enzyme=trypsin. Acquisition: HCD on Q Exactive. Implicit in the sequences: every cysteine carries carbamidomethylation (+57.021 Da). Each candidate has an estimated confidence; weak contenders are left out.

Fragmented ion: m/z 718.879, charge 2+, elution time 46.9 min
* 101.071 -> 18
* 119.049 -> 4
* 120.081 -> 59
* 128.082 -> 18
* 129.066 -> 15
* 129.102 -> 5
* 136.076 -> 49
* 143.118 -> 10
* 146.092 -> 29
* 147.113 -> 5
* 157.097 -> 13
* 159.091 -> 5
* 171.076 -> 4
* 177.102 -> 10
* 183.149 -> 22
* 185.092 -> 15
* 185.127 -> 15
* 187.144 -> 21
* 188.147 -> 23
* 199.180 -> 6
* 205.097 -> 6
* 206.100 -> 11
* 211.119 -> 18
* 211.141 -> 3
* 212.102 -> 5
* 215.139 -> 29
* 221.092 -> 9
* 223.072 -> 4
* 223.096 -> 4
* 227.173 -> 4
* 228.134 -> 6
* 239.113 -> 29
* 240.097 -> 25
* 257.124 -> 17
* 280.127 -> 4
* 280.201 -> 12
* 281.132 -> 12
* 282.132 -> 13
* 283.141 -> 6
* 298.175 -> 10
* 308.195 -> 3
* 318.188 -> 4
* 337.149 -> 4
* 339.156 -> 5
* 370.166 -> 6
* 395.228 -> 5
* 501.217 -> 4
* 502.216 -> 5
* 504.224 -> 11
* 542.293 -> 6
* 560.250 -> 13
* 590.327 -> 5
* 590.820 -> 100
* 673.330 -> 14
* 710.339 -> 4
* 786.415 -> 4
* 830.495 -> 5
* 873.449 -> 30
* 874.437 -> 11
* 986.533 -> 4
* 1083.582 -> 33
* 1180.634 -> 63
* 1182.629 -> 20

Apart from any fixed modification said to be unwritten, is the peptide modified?
Yes, specifically a heavy SILAC label on R12.

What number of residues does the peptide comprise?
Number of residues: 12.

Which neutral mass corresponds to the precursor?
From (m/z − 1.00728) × 2 we get 1435.743 Da.

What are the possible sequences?
QQPPISLICSQR(+10.01), 0.99

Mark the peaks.
a1 = 101.071, y1 = 185.127, LI-CO internal = 199.180, LI internal = 227.173, b2-H2O = 239.113, b2-NH3 = 240.097, b2 = 257.124, PIS internal = 298.175, PPI internal = 308.195, b3-NH3 = 337.149, PPIS internal = 395.228, y9^2 = 542.293, y4 = 560.250, y10^2 = 590.820, y5 = 673.330, y6 = 786.415, y7 = 873.449, y8 = 986.533, y9 = 1083.582, y10 = 1180.634

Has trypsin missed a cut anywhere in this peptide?
Missed cleavages: none.

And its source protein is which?
BEN domain-containing protein 7 (BEND7, Q8N7W2), residues 197 to 208.

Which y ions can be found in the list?
y1, y4, y5, y6, y7, y8, y9 and y10.